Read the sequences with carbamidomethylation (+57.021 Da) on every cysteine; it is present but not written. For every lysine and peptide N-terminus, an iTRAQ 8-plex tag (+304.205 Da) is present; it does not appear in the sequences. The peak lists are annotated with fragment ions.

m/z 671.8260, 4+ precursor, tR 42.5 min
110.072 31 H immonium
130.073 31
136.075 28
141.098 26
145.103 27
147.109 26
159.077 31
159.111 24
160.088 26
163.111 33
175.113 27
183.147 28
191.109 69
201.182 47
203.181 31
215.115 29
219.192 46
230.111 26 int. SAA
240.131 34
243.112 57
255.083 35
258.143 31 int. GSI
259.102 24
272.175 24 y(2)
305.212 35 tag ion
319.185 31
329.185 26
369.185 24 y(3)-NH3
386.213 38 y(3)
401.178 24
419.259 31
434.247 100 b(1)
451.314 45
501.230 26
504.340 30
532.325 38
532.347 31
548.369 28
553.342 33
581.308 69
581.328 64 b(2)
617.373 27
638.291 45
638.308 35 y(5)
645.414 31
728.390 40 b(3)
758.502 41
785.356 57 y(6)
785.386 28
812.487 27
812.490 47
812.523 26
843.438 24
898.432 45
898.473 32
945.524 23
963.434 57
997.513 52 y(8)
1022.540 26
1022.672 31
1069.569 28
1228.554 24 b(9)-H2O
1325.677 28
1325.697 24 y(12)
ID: EFFDDGSGSIVSAAVIFHDNPR (very likely, 90%)
Calculated monoisotopic mass: 2683.3185 Da
Precursor mass error: -16.2 ppm
Share of listed intensity explained: 27%
Cleavages seen: 9 of 21
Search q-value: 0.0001
Precursor neutral mass: 2683.275 Da
Stretches of unproven order: D4-I10, V11-A14, V15-I16, H18-D19, P21-R22

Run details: Organism: Arachis hypogaea. Recorded for this sample: run type: fraction series; material: shell; extract: high-pH reversed-phase peptide fraction; itraq channels: mixed treatment conditions. The sample was digested using trypsin. Instrument for these spectra: TripleTOF 5600.